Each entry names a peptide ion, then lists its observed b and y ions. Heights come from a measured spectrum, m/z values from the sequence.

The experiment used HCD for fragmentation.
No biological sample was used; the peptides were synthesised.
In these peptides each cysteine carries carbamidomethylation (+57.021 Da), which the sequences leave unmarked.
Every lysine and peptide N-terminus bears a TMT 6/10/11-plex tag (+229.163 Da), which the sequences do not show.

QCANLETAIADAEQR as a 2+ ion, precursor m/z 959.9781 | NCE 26
175.12 280 y1+
303.18 470 y2+
358.23 400 b1+
432.22 40 y3+
503.26 999 y4+
518.26 110 b2+
589.30 100 b3+
618.28 80 y5+
689.32 120 y6+
703.34 100 b4+
802.41 80 y7+
816.42 120 b5+
873.44 90 y8+
945.47 290 b6+
974.49 220 y9+
1046.51 100 b7+
1103.53 160 y10+
1117.55 160 b8+
1216.62 80 y11+
1230.64 190 b9+
1301.67 90 b10+
1330.66 120 y12+
1401.70 70 y13+
1416.70 589 b11+
1487.74 60 b12+
1561.73 270 y14+
1616.78 200 b13+
1744.84 100 b14+

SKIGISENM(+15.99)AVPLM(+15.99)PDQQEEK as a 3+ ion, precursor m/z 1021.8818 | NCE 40
317.20 30 b1+
337.73 20 b2++
376.28 200 y1+
394.28 30 b3++
422.79 70 b4++
479.33 80 b5++
505.32 170 y2+
522.84 90 b6++
551.78 40 y7++
587.37 230 b7++
634.36 160 y3+
644.39 999 b8++
674.46 90 b2+
717.90 370 b9++
753.42 210 b10++
762.42 130 y4+
787.54 80 b3+
802.96 60 b11++
844.57 100 b4+
890.48 190 y5+
957.65 100 b5+
1005.51 60 y6+
1044.68 40 b6+
1102.56 440 y7+
1173.72 70 b7+
1249.59 20 y8+
1287.77 110 b8+
1434.80 10 b9+
1459.73 30 y10+
1505.84 20 b10+

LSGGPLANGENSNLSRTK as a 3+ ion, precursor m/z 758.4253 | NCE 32
343.25 999 b1+
376.28 272 y1+
430.29 363 b2+
477.32 272 y2+
487.31 182 b3+
517.81 91 y7++
544.33 454 b4+
574.83 818 y8++
667.86 182 y10++
724.89 272 y11++
754.47 363 b6+
760.40 272 y12++
825.50 272 b7+
865.47 182 y14++
893.98 182 y15++
922.49 272 y16++
939.55 91 b8+
966.01 636 y17++
1125.61 91 b10+